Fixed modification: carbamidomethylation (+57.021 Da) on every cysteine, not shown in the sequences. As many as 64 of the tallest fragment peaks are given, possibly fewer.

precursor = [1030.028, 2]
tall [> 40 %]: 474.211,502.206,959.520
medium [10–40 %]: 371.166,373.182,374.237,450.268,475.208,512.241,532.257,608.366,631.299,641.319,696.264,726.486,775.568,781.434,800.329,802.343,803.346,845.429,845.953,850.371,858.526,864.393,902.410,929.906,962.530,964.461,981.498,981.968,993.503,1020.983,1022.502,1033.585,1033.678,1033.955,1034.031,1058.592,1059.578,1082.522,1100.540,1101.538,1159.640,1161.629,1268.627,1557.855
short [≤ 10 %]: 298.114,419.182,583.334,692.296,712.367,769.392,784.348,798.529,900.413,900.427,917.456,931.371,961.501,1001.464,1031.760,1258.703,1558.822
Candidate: PSWMPTTVTVPAGFTLPTR, probability 0.90
Modifications: none
Formula: C95H147N23O26S
Backbone bonds with an ion: 8 of 18
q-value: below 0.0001
Ions assigned:
- 371.166: b3
- 373.182: int(PAGF)
- 474.211: a4
- 502.206: b4
- 845.429: y8-NH3
- 900.427: b8
- 959.520: y9
- 981.498: y18(2+)
- 1001.464: b9
- 1058.592: y10
- 1082.522: b10-H2O
- 1100.540: b10
- 1159.640: y11
- 1258.703: y12
- 1268.627: b12
- 1557.855: y15

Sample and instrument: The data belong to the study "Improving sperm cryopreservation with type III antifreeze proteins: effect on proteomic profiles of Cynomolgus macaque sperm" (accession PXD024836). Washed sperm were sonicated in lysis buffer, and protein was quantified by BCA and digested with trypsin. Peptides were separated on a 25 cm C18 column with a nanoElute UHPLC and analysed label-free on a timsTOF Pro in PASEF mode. Experimental condition: organism: Macaca fascicularis; material: sperm. enzyme=trypsin. The data come from timsTOF Pro.